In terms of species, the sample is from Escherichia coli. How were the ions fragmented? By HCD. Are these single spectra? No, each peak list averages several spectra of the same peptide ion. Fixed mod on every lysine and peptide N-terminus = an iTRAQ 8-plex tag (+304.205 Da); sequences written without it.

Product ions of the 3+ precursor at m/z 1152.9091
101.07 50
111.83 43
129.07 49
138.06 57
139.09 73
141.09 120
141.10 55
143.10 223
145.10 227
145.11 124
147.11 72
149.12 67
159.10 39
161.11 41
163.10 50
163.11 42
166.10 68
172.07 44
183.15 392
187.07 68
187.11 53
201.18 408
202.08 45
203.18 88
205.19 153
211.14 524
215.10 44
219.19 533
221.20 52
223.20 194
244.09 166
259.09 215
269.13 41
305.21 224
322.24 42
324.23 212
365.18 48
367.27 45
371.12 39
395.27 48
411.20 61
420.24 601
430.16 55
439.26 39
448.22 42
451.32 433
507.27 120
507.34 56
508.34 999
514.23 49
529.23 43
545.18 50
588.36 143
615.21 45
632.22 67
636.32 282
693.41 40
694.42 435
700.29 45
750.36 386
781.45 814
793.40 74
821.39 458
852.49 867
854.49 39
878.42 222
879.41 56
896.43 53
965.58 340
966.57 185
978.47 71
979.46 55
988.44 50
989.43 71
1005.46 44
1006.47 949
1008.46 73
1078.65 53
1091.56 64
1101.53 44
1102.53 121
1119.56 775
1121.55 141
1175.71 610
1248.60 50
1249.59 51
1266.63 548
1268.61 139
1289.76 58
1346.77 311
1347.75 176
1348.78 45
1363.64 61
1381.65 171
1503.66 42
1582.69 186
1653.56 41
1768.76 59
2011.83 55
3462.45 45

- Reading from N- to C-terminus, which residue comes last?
  Lysine, K.

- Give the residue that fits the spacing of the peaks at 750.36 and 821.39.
  gap=71.03; residue=alanine (A); residue mass=71.04

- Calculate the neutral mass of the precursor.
  3455.705 Da, the result of (m/z minus 1.00728) times 3.

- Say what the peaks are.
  [(451.32, "y1"), (508.34, "y2"), (694.42, "y3"), (781.45, "y4"), (852.49, "y5"), (965.58, "y6"), (1078.65, "y7"), (1175.71, "y8"), (588.36, "y8(2+)"), (1289.76, "y9"), (1346.77, "y10"), (420.24, "b1"), (507.27, "b2"), (636.32, "b3"), (750.36, "b4"), (821.39, "b5"), (878.42, "b6"), (1006.47, "b7"), (1119.56, "b8"), (1266.63, "b9"), (1101.53, "b8-18"), (1102.53, "b8-17"), (1249.59, "b9-17"), (1363.64, "b10-17"), (793.40, "a5"), (978.47, "a7"), (1091.56, "a8"), (129.07, "AG internal"), (172.07, "GN internal"), (183.15, "PL-28 internal"), (187.07, "GE internal"), (187.11, "DV-28 internal"), (202.08, "NS internal"), (211.14, "PL internal"), (215.10, "DV internal"), (244.09, "EN internal"), (269.13, "GNP internal"), (324.23, "PLL internal"), (395.27, "PLLA internal"), (430.16, "DGEQ internal"), (101.07, "Q immonium"), (305.21, "cleaved tag"), (879.41, "b6 M+1"), (966.57, "y6 M+1"), (979.46, "a7 M+1"), (1347.75, "y10 M+1"), (1348.78, "y10 M+2")]

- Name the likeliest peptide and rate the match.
  DSENAGQLFNSDGEQDVGNPLLASWGK - near certain, 99%

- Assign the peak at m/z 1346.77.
  The ion at m/z 1346.77 is y10, corresponding to the last 10 residues (GNPLLASWGK), charge 1+.

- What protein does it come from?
  RecBCD enzyme subunit RecC (recC, P07648), residues 279 to 305.

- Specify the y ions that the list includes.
  y1, y2, y3, y4, y5, y6, y7, y8, y9 and y10.

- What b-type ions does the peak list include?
  b1, b2, b3, b4, b5, b6, b7, b8 and b9.